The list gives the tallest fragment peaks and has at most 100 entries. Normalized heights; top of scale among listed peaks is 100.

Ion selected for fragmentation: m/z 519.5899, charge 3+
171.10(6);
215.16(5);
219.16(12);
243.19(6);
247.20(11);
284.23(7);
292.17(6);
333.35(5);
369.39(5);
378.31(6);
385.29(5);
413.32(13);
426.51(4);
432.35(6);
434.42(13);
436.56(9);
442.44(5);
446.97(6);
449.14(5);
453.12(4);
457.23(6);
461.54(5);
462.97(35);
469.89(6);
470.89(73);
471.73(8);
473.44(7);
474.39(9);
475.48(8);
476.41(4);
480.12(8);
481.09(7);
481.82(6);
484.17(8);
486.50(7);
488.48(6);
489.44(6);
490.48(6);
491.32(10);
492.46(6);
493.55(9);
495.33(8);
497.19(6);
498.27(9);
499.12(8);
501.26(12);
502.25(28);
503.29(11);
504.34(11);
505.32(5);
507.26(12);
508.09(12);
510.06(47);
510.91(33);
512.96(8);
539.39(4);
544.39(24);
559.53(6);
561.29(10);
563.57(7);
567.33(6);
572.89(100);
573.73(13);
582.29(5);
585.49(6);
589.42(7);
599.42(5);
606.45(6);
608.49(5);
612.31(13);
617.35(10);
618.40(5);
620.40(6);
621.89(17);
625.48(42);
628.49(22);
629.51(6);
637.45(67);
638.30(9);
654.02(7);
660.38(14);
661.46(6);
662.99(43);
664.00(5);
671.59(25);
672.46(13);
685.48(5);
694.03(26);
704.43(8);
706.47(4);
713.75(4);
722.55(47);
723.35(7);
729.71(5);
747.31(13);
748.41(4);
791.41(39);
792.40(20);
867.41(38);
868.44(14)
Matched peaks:
171.10,b2
284.23,b3
413.32,b4
462.97,y12 3+
470.89,y8 2+
544.39,y9 2+
572.89,y10 2+
582.29,y5
617.35,b6
618.40,b6 M+1
637.45,y11 2+
694.03,y12 2+
722.55,y13 2+
Matches:
1. LGLEGFPTC[+57.0215]NVHGR (prob. 0.90)
Formula: C67H105N21O20S
Calculated monoisotopic mass: 1555.7565 Da
Mass error: -5.6 ppm
Matched intensity: 31%
Residues whose order the peaks leave open: P7-C9, N10-R14

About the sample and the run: The sample was prepared from Magallana gigas. The sample: material: gill mitochondria; extract: phosphoprotein-enriched mitochondrial proteins. The digestion used trypsin. Expect fragment mass errors of up to 0.5 m/z.